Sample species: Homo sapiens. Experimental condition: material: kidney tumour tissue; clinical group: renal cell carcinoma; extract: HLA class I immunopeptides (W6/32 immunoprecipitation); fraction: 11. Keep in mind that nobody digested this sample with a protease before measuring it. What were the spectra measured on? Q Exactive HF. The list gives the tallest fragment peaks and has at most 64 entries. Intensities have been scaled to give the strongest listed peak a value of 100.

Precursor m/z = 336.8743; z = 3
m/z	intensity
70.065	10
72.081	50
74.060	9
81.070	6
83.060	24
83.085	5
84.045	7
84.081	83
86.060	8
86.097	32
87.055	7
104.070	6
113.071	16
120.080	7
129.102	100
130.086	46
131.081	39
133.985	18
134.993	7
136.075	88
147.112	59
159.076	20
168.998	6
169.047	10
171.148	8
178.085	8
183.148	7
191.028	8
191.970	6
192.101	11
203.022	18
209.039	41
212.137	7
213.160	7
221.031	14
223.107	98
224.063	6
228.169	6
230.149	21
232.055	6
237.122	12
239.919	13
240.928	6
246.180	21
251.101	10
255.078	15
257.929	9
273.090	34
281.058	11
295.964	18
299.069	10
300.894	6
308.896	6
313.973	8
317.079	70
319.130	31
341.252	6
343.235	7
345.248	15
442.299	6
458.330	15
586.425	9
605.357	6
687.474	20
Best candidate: ASYTKIVVK, 0.99
Mods: none; Molecular formula: C47H81N11O13; Mass error: -0.5 ppm; Matched intensity: 49%; Backbone bonds with an ion: 7 of 8; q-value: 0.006; Neutral mass: 1007.601 Da
What each peak is:
| m/z | ion |
|---|---|
| 72.081 | Imm-V |
| 74.060 | y1 2+ |
| 84.081 | Imm-K-NH3 |
| 86.097 | Imm-L/I |
| 129.102 | y1-H2O |
| 130.086 | y1-NH3 |
| 131.081 | a2 |
| 136.075 | Imm-Y |
| 147.112 | y1 |
| 159.076 | b2 |
| 228.169 | y2-H2O |
| 246.180 | y2 |
| 341.252 | internal-KIV |
| 343.235 | internal-TKI |
| 345.248 | y3 |
| 442.299 | internal-TKIV |
| 458.330 | y4 |
| 586.425 | y5 |
| 687.474 | y6 |